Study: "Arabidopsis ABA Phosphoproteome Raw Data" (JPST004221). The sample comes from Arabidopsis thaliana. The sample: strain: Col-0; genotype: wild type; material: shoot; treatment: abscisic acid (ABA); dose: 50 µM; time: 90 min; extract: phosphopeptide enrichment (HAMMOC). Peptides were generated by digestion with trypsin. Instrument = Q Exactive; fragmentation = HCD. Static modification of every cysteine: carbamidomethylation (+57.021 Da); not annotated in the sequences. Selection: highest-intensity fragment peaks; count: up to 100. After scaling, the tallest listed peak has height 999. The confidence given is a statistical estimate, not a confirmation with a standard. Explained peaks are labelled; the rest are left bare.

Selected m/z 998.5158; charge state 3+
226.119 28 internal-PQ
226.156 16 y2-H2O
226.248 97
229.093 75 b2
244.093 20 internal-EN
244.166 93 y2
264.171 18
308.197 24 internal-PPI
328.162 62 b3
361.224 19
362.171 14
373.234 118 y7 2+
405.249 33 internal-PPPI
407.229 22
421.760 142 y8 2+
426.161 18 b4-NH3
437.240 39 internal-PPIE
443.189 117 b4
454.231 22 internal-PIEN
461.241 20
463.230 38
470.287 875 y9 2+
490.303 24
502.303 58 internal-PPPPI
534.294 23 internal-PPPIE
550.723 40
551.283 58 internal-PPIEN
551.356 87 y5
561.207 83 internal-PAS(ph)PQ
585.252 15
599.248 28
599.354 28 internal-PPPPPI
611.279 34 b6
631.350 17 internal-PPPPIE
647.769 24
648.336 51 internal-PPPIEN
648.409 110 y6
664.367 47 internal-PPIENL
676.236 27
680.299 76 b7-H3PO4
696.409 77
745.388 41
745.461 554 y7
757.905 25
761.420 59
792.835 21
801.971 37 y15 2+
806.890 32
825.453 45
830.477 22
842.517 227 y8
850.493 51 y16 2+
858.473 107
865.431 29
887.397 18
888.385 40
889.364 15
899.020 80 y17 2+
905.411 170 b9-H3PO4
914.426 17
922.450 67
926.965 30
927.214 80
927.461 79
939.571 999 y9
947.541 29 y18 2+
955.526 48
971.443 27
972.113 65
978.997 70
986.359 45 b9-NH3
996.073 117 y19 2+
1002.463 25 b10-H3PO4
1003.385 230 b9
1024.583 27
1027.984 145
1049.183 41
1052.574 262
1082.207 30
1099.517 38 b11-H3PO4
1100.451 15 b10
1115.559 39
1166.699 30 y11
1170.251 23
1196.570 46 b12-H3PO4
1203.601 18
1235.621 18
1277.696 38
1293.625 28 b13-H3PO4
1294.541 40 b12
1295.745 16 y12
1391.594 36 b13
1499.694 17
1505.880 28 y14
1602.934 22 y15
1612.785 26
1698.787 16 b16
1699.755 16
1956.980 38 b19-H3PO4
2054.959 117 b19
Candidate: NNVDPAS(ph)PQPPPPPPIENLPPPPPPLPK [0.99]
Mods: phosphorylation on S7 | Mass error: +5.2 ppm | Explained intensity: 72% | Bond coverage: 18 of 27 | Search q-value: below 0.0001 | Stretches of unproven order: P5-A6, S7-Q9, P15-I16, N18-L19, P24-L26, P27-K28